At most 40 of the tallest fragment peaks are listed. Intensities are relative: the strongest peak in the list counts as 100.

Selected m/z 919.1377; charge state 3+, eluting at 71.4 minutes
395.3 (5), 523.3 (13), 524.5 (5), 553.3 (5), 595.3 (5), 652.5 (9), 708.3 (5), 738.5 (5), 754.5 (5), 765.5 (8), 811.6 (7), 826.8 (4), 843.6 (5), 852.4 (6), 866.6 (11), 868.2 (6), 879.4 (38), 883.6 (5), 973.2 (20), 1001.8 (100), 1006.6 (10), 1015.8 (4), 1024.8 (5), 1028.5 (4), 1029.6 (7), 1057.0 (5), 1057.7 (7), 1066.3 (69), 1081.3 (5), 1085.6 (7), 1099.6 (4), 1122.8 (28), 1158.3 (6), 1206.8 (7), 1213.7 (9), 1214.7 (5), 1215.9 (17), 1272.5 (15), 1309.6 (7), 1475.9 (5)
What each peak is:
523.3 y4
524.5 y4 M+1
738.5 y12^2+
754.5 b7
811.6 b8
868.2 y15^2+
973.2 y17^2+
1001.8 y18^2+
1028.5 y8
1057.0 y19-18^2+
1066.3 y19^2+
1099.6 y9
1122.8 y20^2+
1158.3 y21^2+
1213.7 y10
1214.7 y10 M+1
1215.9 y22^2+
1272.5 y23^2+
1475.9 y12
Interpretation: VLLS(fo)AIEGIPGSDYVNANYIDGYRK - 80% / (fo)-VLLSAIEGIPGSDYVNANYIDGYRK - 5% / anything else - 15%
Same sequence; the site is what is uncertain.
Measured neutral mass: 2754.391 Da

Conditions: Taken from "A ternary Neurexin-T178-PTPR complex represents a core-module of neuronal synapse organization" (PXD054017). The study's record names Mus musculus and Rattus norvegicus. Sample conditions: material: brain membrane fraction; treatment: affinity purification with anti-NRX1-3; method: Orbitrap Elite, CID top10. Cleavage enzyme: trypsin. Precursors were fragmented using CID. Fragment m/z values are accurate only to about 0.5.